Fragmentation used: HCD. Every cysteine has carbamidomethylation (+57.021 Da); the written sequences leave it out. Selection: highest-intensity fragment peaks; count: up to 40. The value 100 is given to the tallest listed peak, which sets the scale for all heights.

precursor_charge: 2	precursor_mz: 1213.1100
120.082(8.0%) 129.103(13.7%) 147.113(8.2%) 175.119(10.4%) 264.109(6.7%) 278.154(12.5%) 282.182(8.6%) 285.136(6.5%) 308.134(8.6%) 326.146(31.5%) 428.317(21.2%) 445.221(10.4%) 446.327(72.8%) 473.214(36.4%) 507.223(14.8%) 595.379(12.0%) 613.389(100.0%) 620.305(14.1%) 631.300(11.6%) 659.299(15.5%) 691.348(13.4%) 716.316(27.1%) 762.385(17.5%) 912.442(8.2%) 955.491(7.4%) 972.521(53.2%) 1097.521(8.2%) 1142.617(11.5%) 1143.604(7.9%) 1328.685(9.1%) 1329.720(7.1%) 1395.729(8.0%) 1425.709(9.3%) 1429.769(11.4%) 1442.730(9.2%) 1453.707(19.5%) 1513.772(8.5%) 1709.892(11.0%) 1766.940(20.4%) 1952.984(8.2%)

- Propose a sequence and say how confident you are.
  STHFWGPVANWGLPIAAINDMK, probability 0.99

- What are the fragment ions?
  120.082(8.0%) [imm. F] 129.103(13.7%) [y1-H2O] 147.113(8.2%) [y1] 175.119(10.4%) [unassigned] 264.109(6.7%) [unassigned] 278.154(12.5%) [y2] 282.182(8.6%) [internal PIA] 285.136(6.5%) [internal HF] 308.134(8.6%) [b3-H2O] 326.146(31.5%) [b3] 428.317(21.2%) [unassigned] 445.221(10.4%) [a4] 446.327(72.8%) [unassigned] 473.214(36.4%) [b4] 507.223(14.8%) [y4] 595.379(12.0%) [unassigned] 613.389(100.0%) [unassigned] 620.305(14.1%) [y5] 631.300(11.6%) [a5] 659.299(15.5%) [b5] 691.348(13.4%) [y6] 716.316(27.1%) [b6] 762.385(17.5%) [y7] 912.442(8.2%) [b8] 955.491(7.4%) [y9-NH3] 972.521(53.2%) [y9] 1097.521(8.2%) [b10] 1142.617(11.5%) [y11] 1143.604(7.9%) [unassigned] 1328.685(9.1%) [y12] 1329.720(7.1%) [unassigned] 1395.729(8.0%) [unassigned] 1425.709(9.3%) [y13-NH3] 1429.769(11.4%) [unassigned] 1442.730(9.2%) [y13] 1453.707(19.5%) [b13] 1513.772(8.5%) [y14] 1709.892(11.0%) [y16] 1766.940(20.4%) [y17] 1952.984(8.2%) [y18]

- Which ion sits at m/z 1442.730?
  The peak at m/z 1442.730 belongs to y13, i.e. the last 13 residues (NWGLPIAAINDMK), charge 1+.

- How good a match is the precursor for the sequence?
  The mass error is +0.2 ppm, as the calculated m/z is 1213.1097.

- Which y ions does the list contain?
  y1, y2, y4, y5, y6, y7, y9, y11, y12, y13, y14, y16, y17 and y18.